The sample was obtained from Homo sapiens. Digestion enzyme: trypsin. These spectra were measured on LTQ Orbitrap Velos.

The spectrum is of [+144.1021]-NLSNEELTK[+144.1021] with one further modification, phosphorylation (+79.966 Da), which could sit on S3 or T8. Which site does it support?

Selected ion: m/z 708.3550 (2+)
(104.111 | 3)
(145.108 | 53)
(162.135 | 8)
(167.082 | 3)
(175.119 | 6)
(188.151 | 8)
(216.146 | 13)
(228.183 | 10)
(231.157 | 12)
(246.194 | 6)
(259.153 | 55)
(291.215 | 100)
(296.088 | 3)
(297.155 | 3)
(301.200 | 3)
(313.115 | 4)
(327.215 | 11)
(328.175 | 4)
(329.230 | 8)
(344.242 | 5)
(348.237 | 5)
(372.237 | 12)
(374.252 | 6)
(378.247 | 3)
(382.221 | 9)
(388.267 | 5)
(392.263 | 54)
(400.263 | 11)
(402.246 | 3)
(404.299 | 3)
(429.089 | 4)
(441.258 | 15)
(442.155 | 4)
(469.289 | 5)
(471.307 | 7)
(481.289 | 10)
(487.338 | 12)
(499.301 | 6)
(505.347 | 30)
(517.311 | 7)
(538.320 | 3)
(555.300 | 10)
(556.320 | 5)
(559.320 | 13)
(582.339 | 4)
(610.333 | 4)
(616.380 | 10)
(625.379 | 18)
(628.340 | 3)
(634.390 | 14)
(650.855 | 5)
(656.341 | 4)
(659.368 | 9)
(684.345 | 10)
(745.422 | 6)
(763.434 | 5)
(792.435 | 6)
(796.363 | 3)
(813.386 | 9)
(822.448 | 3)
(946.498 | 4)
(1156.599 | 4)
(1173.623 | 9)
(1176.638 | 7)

A modification at S3 accounts for y2 at 392.263, y3 at 505.347 and y4 at 634.390, whereas one at T8 does not. The modification lies on S3, hence [+144.1021]-NLS[+79.9663]NEELTK[+144.1021].

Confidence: 0.99
Fragment ions: 145.11 [intact tag] | 231.16 [a1] | 259.15 [b1] | 291.22 [y1] | 344.24 [a2] | 372.24 [b2] | 374.25 [y2-H2O] | 382.22 [y5 2+] | 392.26 [y2] | 441.26 [b3-H3PO4] | 487.34 [y3-H2O] | 505.35 [y3] | 555.30 [b4-H3PO4] | 616.38 [y4-H2O] | 634.39 [y4] | 659.37 [precursor-H3PO4 2+] | 684.35 [b5-H3PO4] | 745.42 [y5-H2O] | 763.43 [y5] | 813.39 [b6-H3PO4] | 946.50 [y7-H3PO4]